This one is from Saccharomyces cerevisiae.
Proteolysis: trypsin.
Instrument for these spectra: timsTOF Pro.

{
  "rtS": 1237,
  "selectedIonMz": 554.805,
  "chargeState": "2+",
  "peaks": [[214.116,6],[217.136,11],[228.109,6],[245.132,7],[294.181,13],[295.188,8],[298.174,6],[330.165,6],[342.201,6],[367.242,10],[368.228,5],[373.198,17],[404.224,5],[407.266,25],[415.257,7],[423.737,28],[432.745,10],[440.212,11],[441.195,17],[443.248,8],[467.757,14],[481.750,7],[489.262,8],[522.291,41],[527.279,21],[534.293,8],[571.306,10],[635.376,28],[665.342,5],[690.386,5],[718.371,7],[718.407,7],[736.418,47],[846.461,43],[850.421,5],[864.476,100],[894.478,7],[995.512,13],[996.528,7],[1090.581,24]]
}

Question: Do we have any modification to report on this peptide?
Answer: No, none.

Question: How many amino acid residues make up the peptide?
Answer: 9 amino acid residues.

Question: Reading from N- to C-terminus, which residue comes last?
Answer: Residue: lysine (K).

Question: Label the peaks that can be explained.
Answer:
- 217.14: a2
- 245.13: b2
- 294.18: y2
- 330.17: int(TID)
- 342.20: int(IDL)
- 407.27: y3
- 423.74: y7-H2O++
- 432.75: y7++
- 443.25: int(TIDL)
- 489.26: y8-H2O++
- 522.29: y4
- 635.38: y5
- 718.41: y6-H2O
- 736.42: y6
- 846.46: y7-H2O
- 864.48: y7
- 995.51: y8

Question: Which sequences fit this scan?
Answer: LMQTIDLFK
Estimated probability: 99%

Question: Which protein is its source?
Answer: Protein YNG1 (YNG1, Q08465), residues 34 to 42.

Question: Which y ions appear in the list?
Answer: y2, y3, y4, y5, y6, y7 and y8.

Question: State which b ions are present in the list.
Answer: b2.